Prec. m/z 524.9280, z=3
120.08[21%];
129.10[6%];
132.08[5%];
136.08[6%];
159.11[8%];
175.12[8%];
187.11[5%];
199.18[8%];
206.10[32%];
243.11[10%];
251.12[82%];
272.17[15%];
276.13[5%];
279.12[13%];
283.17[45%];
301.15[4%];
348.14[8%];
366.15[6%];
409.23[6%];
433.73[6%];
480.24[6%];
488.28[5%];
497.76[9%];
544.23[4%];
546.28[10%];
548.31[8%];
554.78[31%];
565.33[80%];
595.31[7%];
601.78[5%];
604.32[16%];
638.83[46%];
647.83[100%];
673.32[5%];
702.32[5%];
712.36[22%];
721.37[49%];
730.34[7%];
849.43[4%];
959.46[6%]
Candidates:
- MFSVNQSVDHRPR (confidence 0.99)
Elemental formula: C66H105N23O20S | Measured neutral mass: 1571.762 Da | Stretches of unproven order: S7-D9, H10-R11
Peak assignments:
| m/z | ion |
|---|---|
| 120.08 | imm(F) |
| 159.11 | int(SV-CO) |
| 175.12 | y_1 |
| 187.11 | int(SV) |
| 243.11 | int(NQ) |
| 251.12 | a_2 |
| 272.17 | y_2 |
| 279.12 | b_2 |
| 283.17 | y_4(2+) |
| 301.15 | int(SVN) |
| 348.14 | b_3-H2O |
| 366.15 | b_3 |
| 433.73 | y_7(2+) |
| 497.76 | y_8(2+) |
| 548.31 | y_4-NH3 |
| 554.78 | y_9(2+) |
| 565.33 | y_4 |
| 595.31 | y_10-H2O(2+) |
| 604.32 | y_10(2+) |
| 638.83 | y_11-H2O(2+) |
| 647.83 | y_11(2+) |
| 712.36 | y_12-H2O(2+) |
| 721.37 | y_12(2+) |
| 849.43 | y_7-NH3 |

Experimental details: Protein digestion was performed with trypsin. The instrument used was Orbitrap Fusion.